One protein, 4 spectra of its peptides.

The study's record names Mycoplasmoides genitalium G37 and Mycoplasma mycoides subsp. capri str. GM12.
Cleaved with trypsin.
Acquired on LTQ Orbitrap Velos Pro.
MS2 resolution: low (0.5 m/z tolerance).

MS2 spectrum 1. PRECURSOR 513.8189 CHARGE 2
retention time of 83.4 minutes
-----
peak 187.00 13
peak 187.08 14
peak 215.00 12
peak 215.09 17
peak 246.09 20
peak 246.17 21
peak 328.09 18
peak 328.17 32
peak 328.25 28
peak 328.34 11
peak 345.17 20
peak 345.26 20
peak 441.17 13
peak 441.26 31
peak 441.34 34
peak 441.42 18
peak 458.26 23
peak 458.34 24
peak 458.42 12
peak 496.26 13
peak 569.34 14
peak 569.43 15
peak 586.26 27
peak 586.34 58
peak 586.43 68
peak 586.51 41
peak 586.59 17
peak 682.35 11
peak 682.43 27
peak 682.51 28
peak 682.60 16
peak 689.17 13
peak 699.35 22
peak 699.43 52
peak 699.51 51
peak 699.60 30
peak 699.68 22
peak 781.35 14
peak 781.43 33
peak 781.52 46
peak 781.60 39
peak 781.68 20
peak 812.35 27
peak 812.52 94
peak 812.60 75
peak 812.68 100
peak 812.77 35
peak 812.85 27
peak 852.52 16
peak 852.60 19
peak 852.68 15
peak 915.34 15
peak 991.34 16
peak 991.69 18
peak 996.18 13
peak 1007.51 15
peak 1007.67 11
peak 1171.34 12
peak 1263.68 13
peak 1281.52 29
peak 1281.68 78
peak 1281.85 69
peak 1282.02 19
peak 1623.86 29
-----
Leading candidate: DVLLQLVAR (99%)
Assignments: 246.17 -> y(2), 345.17 -> y(3), 458.34 -> y(4), 586.43 -> y(5), 699.43 -> y(6), 812.68 -> y(7), 215.09 -> b(2), 328.17 -> b(3), 441.34 -> b(4), 569.43 -> b(5), 682.51 -> b(6), 781.52 -> b(7), 852.60 -> b(8), 187.08 -> a(2)

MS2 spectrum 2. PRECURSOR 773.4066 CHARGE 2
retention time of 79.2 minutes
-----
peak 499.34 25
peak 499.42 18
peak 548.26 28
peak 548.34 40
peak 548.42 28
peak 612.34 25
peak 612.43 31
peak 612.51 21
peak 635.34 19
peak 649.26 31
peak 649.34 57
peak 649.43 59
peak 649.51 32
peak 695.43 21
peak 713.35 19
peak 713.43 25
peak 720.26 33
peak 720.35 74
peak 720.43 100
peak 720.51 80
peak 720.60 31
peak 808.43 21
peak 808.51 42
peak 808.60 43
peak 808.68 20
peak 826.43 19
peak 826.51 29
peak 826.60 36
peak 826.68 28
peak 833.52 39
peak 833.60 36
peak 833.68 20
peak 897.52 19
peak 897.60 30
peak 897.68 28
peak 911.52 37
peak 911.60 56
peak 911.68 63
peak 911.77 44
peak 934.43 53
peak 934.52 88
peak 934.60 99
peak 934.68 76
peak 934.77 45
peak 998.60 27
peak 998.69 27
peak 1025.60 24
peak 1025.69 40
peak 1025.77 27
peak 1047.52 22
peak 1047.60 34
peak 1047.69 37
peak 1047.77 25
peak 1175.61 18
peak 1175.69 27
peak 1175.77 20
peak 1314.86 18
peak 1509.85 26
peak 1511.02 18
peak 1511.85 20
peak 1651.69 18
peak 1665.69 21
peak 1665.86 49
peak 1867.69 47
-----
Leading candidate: AGEIGAITLATNMAGR (99%)
Assignments: 548.34 -> y(5), 649.43 -> y(6), 720.43 -> y(7), 833.52 -> y(8), 934.60 -> y(9), 1047.69 -> y(10), 1175.69 -> y(12), 499.34 -> b(6), 612.43 -> b(7), 713.43 -> b(8), 826.60 -> b(9), 897.60 -> b(10), 998.60 -> b(11), 1314.86 -> b(14), 695.43 -> b(8)-H2O, 808.60 -> b(9)-H2O

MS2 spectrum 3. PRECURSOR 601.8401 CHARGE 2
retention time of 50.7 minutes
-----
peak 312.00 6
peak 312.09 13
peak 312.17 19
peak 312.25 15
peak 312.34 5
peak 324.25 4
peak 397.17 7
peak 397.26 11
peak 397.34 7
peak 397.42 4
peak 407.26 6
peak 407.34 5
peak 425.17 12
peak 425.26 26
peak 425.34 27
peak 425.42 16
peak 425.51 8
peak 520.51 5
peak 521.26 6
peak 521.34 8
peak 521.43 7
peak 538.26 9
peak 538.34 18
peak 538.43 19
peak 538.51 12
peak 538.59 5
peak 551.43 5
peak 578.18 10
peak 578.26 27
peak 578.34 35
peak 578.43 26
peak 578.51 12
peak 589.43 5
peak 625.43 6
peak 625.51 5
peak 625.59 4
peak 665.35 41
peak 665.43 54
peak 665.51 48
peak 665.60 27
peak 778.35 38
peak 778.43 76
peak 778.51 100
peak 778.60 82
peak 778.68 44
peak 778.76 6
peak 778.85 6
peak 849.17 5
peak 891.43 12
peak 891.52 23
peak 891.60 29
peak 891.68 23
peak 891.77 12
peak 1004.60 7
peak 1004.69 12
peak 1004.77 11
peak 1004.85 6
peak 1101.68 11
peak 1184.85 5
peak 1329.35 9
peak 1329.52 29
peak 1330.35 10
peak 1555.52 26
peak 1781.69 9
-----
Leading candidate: TPLIISGGTSTR (99%)
Assignments: 521.34 -> y(5), 578.34 -> y(6), 665.43 -> y(7), 778.51 -> y(8), 891.60 -> y(9), 1004.69 -> y(10), 1101.68 -> y(11), 551.43 -> y(11)(2+), 312.17 -> b(3), 425.34 -> b(4), 538.43 -> b(5), 625.43 -> b(6), 324.25 -> y(7)-H2O(2+), 407.26 -> b(4)-H2O, 520.51 -> b(5)-H2O, 397.26 -> a(4)

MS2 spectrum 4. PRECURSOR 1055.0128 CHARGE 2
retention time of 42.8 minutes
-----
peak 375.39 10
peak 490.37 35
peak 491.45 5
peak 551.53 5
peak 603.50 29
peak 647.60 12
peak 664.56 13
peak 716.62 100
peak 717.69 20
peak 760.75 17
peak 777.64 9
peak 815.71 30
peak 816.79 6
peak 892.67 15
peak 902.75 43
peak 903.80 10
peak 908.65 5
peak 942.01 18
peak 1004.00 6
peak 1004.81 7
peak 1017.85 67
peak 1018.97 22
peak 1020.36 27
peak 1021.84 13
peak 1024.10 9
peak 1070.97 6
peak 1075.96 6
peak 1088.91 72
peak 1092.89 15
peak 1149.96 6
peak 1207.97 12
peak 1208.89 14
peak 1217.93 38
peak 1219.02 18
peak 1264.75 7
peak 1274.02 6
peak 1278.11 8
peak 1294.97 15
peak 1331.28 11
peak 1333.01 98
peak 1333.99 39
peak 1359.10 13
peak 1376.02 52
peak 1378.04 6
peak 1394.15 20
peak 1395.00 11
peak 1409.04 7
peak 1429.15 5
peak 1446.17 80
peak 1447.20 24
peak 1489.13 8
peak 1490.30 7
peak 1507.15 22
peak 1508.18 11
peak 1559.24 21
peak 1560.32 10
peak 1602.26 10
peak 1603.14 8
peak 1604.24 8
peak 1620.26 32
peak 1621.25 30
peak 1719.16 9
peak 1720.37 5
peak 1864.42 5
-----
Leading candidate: LNYC[+57.0215]IIDEADSVLIDEAR (99%)
Assignments: 375.39 -> y(3), 490.37 -> y(4), 603.50 -> y(5), 716.62 -> y(6), 815.71 -> y(7), 902.75 -> y(8), 1017.85 -> y(9), 1088.91 -> y(10), 1217.93 -> y(11), 1333.01 -> y(12), 1446.17 -> y(13), 1559.24 -> y(14), 1719.16 -> y(15), 551.53 -> b(4), 664.56 -> b(5), 777.64 -> b(6), 892.67 -> b(7), 1021.84 -> b(8), 1092.89 -> b(9), 1207.97 -> b(10), 1294.97 -> b(11), 1507.15 -> b(13), 1620.26 -> b(14), 1070.97 -> y(10)-H2O, 1429.15 -> y(13)-NH3, 647.60 -> b(5)-NH3, 760.75 -> b(6)-NH3, 1004.81 -> b(8)-NH3, 1075.96 -> b(9)-NH3, 1376.02 -> b(12)-H2O, 1489.13 -> b(13)-H2O, 1602.26 -> b(14)-H2O, 491.45 -> y(4)+i, 717.69 -> y(6)+i, 816.79 -> y(7)+i, 903.80 -> y(8)+i, 1018.97 -> y(9)+i, 1219.02 -> y(11)+i, 1333.99 -> y(12)+i, 1447.20 -> y(13)+i, 1490.30 -> b(13)-H2O+i, 1508.18 -> b(13)+i, 1560.32 -> y(14)+i, 1621.25 -> b(14)+i

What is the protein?
Protein translocase subunit SecA (secA, Q6MUE3, Mycoplasma mycoides).

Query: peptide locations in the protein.
LNYCIIDEADSVLIDEAR (193-210), TPLIISGGTSTR (211-222), AGEIGAITLATNMAGR (466-481), DVLLQLVAR (906-914).

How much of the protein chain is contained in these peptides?
In residues: 55 of 944, or 6%.